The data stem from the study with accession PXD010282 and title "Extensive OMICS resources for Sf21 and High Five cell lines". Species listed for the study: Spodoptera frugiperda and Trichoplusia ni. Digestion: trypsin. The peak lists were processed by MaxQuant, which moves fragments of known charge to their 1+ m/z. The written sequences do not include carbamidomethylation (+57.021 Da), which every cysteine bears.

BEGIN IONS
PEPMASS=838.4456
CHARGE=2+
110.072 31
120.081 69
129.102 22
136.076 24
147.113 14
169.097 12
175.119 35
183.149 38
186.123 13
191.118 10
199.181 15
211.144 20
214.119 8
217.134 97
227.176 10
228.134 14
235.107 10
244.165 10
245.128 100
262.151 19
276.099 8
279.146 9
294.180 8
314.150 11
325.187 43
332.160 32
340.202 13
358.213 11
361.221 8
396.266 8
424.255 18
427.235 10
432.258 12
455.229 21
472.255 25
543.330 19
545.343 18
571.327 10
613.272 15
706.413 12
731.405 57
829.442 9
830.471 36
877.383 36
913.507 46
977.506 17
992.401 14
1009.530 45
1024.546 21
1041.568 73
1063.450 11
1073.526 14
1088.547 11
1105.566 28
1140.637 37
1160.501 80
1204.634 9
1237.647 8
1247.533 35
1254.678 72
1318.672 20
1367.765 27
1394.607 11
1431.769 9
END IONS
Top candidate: FPINVQM[+15.9949]VGELAVSR (prob. 99%)
Formula: C74H122N20O22S | Monoisotopic mass: 1674.8763 Da | Explained intensity: 60% | Bond coverage: 12 of 14 | Precursor neutral mass: 1674.877 Da | Stretches of unproven order: F1-P2, G9-E10
What each peak is: 175.119 -> y1; 262.151 -> y2; 361.221 -> y3; 432.258 -> y4; 545.343 -> y5; 731.405 -> y7; 830.471 -> y8; 977.506 -> y9; 1105.566 -> y10; 1204.634 -> y11; 1318.672 -> y12; 1431.769 -> y13; 245.128 -> b2; 358.213 -> b3; 472.255 -> b4; 571.327 -> b5; 913.507 -> y9-CH4SO; 1041.568 -> y10-CH4SO; 1088.547 -> y10-NH3; 1140.637 -> y11-CH4SO; 1254.678 -> y12-CH4SO; 1367.765 -> y13-CH4SO; 340.202 -> b3-H2O; 455.229 -> b4-NH3; 217.134 -> a2; 543.330 -> a5; 829.442 -> p-H2O^2; 325.187 -> int(PIN); 424.255 -> int(PINV); 120.081 -> F immonium